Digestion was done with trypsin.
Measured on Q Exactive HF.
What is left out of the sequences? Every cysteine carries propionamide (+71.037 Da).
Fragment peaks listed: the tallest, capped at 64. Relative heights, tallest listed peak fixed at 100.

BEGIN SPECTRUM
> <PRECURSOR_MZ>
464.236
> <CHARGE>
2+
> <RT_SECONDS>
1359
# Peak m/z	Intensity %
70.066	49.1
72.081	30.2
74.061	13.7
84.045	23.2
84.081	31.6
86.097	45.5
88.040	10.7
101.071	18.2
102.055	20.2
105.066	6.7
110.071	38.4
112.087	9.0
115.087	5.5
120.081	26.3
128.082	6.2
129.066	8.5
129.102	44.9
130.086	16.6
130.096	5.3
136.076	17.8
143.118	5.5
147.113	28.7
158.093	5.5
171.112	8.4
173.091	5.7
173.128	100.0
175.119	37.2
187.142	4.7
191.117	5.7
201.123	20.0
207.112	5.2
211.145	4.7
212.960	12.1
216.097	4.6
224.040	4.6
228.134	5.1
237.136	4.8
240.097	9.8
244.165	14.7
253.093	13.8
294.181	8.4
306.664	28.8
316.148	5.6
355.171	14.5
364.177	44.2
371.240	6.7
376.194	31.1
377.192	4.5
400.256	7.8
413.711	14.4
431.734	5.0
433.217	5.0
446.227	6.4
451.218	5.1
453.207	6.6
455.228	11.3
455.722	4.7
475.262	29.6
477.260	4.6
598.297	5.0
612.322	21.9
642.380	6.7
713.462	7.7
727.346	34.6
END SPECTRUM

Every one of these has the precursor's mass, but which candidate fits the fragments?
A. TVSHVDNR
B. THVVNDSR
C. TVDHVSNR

Result: C, TVDHVSNR.

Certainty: 99%
Marked peaks: {"V immonium": 72.081, "a1": 74.061, "D immonium": 88.040, "H immonium": 110.071, "R-17 immonium": 112.087, "y1-17": 158.093, "a2": 173.128, "y1": 175.119, "b2": 201.123, "HV internal": 237.136, "DH internal": 253.093, "y5^2+": 306.664, "b3": 316.148, "y6-18^2+": 355.171, "y6^2+": 364.177, "y3": 376.194, "y7^2+": 413.711, "b4": 453.207, "precursor-18^2+": 455.228, "precursor-17^2+": 455.722, "y4": 475.262, "y5": 612.322, "y6": 727.346}